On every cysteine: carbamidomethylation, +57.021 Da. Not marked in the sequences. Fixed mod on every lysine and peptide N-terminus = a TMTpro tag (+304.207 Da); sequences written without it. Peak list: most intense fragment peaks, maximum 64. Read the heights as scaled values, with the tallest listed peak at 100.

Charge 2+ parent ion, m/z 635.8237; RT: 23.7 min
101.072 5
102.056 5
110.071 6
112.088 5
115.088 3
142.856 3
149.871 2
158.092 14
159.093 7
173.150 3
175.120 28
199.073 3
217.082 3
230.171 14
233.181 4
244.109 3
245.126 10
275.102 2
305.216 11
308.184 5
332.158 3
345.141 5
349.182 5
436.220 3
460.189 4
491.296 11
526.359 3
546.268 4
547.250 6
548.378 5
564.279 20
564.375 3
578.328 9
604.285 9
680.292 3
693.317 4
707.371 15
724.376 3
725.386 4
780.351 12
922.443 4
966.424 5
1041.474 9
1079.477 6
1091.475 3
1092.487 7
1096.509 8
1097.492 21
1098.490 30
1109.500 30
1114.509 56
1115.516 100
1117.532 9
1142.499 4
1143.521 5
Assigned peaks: 175.120 (y1) | 349.182 (y3) | 436.220 (y4) | 564.279 (y5) | 693.317 (y6) | 780.351 (y7) | 491.296 (b1) | 578.328 (b2) | 707.371 (b3) | 1096.509 (b7) | 158.092 (y1-NH3) | 245.126 (y2-NH3) | 332.158 (y3-NH3) | 546.268 (y5-H2O) | 547.250 (y5-NH3) | 345.141 (int. SEQ) | 101.072 (Imm-Q) | 102.056 (Imm-E) | 112.088 (Imm-R-NH3) | 159.093 (Imm-W) | 305.216 (cleaved tag)
Interpretation: WSEQSSSR
Match probability: 0.99
Modifications: only the fixed ones
Elemental formula: C47[13C]7H84N14[15N]2O19
Theoretical neutral mass: 1269.6274 Da
Precursor mass error: +4.3 ppm
Cleavages seen: 6 of 7
Protein match: ADP-ribosylation factor GTPase-activating protein 3 (Arfgap3, A0A0R4J0T8)
Protein positions: 356-363
Precursor neutral mass: 1269.633 Da
Stretches of unproven order: none

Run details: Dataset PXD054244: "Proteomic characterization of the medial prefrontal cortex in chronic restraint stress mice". The sample was obtained from Mus musculus. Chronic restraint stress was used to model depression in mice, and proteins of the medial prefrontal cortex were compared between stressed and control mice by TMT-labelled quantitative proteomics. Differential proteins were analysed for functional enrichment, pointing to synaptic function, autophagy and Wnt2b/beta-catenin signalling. The enzyme used for digestion was trypsin. MS/MS acquired on Orbitrap Fusion Lumos.